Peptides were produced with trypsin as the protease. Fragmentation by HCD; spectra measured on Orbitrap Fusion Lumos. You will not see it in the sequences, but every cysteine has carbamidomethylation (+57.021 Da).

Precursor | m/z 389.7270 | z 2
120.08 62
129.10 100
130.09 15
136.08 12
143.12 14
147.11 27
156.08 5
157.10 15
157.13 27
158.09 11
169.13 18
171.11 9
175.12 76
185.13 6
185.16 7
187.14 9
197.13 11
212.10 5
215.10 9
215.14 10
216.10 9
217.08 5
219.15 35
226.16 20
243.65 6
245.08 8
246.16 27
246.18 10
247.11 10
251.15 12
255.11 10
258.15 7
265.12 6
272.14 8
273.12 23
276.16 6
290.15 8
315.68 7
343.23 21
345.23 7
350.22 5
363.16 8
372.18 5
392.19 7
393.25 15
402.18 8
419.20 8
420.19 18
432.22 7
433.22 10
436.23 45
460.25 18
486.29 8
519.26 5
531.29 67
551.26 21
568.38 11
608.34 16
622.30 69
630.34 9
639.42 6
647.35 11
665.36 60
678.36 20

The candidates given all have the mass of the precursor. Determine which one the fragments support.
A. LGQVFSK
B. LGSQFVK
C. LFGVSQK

The peptide is LGSQFVK (B). b and y ions matched: 4 for A, 7 for B and 2 for C.

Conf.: 99%
Assignments: y1+ +K = 147.11 | y2+ +V = 246.18 | y3+ +F = 393.25 | y5+ +SQ = 608.34 | y6+ +G = 665.36 | b2+ +LG = 171.11 | b3+ +S = 258.15 | y1-H2O+ = 129.10 | y1-NH3+ = 130.09 | y6-H2O+ = 647.35 | a2+ = 143.12 | GSQ-H2O internal = 255.11 | GSQ internal = 273.12 | SQF internal = 363.16 | GSQF internal = 420.19 | F immonium = 120.08